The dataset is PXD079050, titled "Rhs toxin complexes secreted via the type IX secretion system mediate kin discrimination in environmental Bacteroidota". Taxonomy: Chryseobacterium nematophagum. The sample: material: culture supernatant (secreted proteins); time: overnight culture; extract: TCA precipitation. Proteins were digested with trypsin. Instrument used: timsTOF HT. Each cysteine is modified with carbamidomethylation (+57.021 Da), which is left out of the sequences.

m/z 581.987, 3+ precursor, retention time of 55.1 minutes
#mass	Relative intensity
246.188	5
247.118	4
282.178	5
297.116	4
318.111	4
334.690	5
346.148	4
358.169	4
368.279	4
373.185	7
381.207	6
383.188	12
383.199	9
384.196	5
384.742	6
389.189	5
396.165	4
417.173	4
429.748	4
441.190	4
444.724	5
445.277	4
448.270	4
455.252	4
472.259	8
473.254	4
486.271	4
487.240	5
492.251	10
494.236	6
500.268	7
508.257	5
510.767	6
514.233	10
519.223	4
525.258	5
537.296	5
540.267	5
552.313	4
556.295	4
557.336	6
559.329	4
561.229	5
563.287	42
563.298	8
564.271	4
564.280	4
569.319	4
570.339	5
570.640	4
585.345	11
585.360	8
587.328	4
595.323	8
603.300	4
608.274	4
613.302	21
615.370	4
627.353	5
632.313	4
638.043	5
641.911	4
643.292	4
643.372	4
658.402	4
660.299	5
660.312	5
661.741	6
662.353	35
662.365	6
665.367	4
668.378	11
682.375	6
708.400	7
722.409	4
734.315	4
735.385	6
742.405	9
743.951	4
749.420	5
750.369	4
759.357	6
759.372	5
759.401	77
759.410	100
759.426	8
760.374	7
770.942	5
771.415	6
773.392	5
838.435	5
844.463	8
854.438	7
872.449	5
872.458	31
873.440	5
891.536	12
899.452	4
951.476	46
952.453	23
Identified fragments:
492.251,y4
563.287,y5 +A
662.353,y6 +V
759.410,y7 +P
472.259,b4
585.345,b5 +I
872.458,b8 +TEG
668.378,b6-H2O
844.463,a8
318.111,ADM internal
514.233,PVADM internal
613.302,PVADMV internal
Sequence: VIVCITEGIPVADMVK, strong
Calculated mass: 1742.9311 Da; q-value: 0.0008; Precursor neutral mass: 1742.939 Da; Order taken from the database: V1-C4, T6-G8, D13-K16